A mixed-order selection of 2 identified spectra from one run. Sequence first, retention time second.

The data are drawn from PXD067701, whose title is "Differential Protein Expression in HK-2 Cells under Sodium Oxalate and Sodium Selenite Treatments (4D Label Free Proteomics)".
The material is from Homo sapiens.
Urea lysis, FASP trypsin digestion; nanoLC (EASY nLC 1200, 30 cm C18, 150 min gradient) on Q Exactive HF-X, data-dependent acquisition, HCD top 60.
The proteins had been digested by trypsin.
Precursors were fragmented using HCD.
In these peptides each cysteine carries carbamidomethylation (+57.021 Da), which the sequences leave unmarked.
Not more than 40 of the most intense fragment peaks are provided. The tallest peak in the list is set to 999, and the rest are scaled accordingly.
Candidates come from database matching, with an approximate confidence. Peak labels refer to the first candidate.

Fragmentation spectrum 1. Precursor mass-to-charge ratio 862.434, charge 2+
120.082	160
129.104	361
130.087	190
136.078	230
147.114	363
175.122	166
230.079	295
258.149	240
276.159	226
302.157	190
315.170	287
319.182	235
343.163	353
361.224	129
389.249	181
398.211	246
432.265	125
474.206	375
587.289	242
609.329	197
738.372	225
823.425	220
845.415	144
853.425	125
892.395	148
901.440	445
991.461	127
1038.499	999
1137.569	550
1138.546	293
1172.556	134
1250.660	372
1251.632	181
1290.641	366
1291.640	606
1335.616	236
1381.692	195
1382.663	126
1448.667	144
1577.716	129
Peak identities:
129.104: y1-H2O
130.087: y1-NH3
136.078: imm Y
147.114: y1
230.079: b3
258.149: y2-H2O
276.159: y2
315.170: a4
343.163: b4
389.249: y3
474.206: b5
587.289: b6
609.329: y5
738.372: y6
823.425: b8
853.425: precursor-H2O(2+)
901.440: y7
1038.499: y8
1137.569: y9
1172.556: b11
1250.660: y10
1335.616: b12
1381.692: y11
Suggested sequence: GGDLMLVHYEGYLEK (99%)
Retention time: 66.8 min

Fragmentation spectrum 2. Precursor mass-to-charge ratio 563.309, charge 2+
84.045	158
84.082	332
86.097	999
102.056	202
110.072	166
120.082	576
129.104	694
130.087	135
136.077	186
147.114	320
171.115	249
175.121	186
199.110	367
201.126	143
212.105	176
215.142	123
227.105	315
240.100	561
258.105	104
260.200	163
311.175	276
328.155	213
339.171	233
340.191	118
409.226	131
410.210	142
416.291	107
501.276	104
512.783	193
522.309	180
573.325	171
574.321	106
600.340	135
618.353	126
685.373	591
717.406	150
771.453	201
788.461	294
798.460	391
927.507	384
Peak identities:
84.045: imm E-H2O
86.097: imm L/I
102.056: imm E
136.077: imm Y
171.115: a2
175.121: y1
199.110: b2
328.155: b3
340.191: PEI internal
409.226: y3
512.783: y8(2+)
522.309: y4
685.373: y5
798.460: y6
927.507: y7
Suggested sequence: TPEIYLAYR (99%)
Retention time: 44.3 min